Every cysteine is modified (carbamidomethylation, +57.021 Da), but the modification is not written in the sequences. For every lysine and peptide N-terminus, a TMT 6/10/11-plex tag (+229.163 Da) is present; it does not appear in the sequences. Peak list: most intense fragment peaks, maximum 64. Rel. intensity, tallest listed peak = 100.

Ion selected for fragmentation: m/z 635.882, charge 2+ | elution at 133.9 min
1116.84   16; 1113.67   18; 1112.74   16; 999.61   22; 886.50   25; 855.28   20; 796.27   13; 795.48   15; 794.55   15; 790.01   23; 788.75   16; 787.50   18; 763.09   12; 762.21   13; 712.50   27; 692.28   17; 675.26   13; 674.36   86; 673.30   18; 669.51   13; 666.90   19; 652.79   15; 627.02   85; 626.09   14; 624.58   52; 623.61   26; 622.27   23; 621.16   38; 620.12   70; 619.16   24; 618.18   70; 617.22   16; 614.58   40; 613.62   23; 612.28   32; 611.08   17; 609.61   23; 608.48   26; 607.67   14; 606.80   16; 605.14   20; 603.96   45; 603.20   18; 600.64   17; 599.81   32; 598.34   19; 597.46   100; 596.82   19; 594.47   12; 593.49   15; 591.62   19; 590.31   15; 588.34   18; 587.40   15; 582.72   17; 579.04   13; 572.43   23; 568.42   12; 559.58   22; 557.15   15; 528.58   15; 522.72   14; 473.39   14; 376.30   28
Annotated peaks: 597.46 [y5]; 712.50 [y6]; 674.36 [b4]; 787.50 [b5]; 886.50 [b6]; 999.61 [b7]; 627.02 [precursor-H2O^2]; 598.34 [y5 isotope]; 675.26 [b4 isotope]
Call: TVEDIVLPR
Match confidence: good
Could also be: none
PTMs: only the fixed ones; Formula: C54[13C]4H100N13[15N]O17; Theoretical neutral mass: 1269.7495 Da; Cleavages seen: 5 of 8; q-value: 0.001; Organism: Mus musculus; Precursor neutral mass: 1269.749 Da

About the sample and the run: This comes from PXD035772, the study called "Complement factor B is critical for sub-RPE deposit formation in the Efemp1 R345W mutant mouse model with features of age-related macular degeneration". The origin of the sample is Mus musculus. Cleavage enzyme: trypsin. Instrument = Orbitrap Fusion Lumos; fragmentation = CID. Low-resolution MS/MS; allow 0.5 m/z on fragment masses.